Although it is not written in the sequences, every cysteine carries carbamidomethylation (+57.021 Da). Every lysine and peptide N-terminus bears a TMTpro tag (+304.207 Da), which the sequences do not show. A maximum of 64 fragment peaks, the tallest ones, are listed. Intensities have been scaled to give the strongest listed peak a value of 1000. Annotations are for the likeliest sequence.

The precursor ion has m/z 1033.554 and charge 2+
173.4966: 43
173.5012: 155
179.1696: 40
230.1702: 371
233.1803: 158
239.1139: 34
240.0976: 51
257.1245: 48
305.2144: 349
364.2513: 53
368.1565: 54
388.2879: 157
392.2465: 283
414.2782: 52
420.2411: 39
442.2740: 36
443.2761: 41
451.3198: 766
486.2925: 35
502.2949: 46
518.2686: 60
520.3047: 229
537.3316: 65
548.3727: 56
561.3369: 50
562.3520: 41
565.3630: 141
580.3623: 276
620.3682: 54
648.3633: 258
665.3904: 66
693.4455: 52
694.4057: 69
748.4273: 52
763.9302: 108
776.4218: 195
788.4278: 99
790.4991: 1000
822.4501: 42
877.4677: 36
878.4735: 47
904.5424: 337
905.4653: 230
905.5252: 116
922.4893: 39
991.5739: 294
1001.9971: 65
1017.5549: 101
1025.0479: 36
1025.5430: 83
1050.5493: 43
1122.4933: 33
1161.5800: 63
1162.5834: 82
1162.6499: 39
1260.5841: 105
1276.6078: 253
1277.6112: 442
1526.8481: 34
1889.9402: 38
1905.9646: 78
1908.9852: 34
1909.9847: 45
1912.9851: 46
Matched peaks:
257.1245,int. QQ
305.2144,whole tag
364.2513,a1
392.2465,b1
451.3198,y1
502.2949,b2-H2O
520.3047,b2
562.3520,y2-H2O
580.3623,y2
620.3682,a3
648.3633,b3
693.4455,y3
748.4273,a4
776.4218,b4
790.4991,y4
877.4677,a5
905.4653,b5
905.5252,y5
1025.0479,p-NH3^2
1025.5430,p-NH3^2 M+1
1161.5800,b7
1162.5834,b7 M+1
1276.6078,b8
ID: SQQQEQQDPLEK
Match confidence: 0.99
PTMs: only the fixed ones
Chemical formula: C75[13C]14H146N20[15N]4O31
Explained intensity: 54%
Cleavages seen: 10 of 11
Protein match: Cytoplasmic polyadenylation element binding protein 4 (Cpeb4, A0A0G2K3Y6)
Position in protein: 82-93
Species: Rattus norvegicus

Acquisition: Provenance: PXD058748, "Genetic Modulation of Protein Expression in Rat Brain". Source species: Rattus norvegicus. Sample details: material: whole brain. Enzyme: trypsin. Instrument used: Orbitrap Fusion. Fragmentation used: HCD.